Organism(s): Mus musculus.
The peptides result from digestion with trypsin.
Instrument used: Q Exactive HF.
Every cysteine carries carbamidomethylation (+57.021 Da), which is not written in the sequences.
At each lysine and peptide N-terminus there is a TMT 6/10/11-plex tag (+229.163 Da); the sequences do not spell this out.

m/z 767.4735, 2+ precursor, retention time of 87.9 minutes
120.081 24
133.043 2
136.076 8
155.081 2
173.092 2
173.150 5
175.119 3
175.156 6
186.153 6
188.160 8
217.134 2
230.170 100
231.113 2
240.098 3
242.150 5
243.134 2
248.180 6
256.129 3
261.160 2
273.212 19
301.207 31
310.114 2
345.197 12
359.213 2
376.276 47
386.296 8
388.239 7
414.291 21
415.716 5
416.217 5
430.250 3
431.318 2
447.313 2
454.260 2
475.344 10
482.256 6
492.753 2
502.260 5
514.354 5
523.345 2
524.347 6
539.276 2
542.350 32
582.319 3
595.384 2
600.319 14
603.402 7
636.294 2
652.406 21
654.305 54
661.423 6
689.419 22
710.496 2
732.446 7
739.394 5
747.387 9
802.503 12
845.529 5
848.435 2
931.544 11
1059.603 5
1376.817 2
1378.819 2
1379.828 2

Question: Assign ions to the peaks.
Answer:
y1 376.276
y2 475.344
y3 603.402
y4 732.446
y5 845.529
b1 301.207
b2 414.291
b3 542.350
b4 689.419
b5 802.503
b6 931.544
b7 1059.603
a1 273.212
a2 386.296
a3 514.354
a4 661.423
internal LQ 242.150
internal LE 243.134
internal FL 261.160
immonium F 120.081
intact tag 230.170

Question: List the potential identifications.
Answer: ALQFLEQVK 0.99

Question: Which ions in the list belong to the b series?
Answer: b1, b2, b3, b4, b5, b6 and b7.

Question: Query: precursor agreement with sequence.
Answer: By calculation the m/z is 767.4739, which means an error of -0.5 ppm.

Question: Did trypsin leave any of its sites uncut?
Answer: Missed cleavages: none.